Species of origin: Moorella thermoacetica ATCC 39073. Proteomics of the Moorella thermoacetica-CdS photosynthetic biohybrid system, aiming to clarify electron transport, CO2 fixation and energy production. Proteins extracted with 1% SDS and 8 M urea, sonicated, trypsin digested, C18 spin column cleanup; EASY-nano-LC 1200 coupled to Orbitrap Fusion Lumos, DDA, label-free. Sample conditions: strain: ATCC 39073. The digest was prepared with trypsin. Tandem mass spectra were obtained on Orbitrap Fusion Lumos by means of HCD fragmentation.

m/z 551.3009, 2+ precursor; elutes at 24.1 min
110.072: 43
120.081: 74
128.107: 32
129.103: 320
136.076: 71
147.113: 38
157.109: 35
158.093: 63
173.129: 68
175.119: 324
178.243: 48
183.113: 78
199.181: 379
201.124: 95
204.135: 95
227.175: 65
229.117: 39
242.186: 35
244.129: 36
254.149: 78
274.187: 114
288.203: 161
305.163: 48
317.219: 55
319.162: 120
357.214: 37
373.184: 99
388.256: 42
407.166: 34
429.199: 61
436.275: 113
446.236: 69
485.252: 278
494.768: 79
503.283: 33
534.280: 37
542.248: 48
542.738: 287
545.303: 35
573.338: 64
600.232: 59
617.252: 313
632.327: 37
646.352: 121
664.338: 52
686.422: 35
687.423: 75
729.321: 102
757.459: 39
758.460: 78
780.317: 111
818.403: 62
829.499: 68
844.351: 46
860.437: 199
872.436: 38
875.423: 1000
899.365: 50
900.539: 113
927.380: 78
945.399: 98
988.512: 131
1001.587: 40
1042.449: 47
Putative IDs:
  IIGGDTVSSPR 99%
Modified residues: none
Molecular formula: C46H80N14O17
Theoretical neutral mass: 1100.5826 Da
Share of listed intensity explained: 33%
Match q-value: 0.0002
Measured neutral mass: 1100.587 Da
Termini: one end was not made by the enzyme
Order taken from the database: G4-D5, S8-P10
Assigned peaks:
- y9, 875.423
- a2, 199.181
- y1, 175.119
- y10, 988.512
- y6, 646.352
- y4, 446.236
- b2, 227.175
- y1-NH3, 158.093
- y8, 818.403
- y5, 545.303
- y1-H2O, 157.109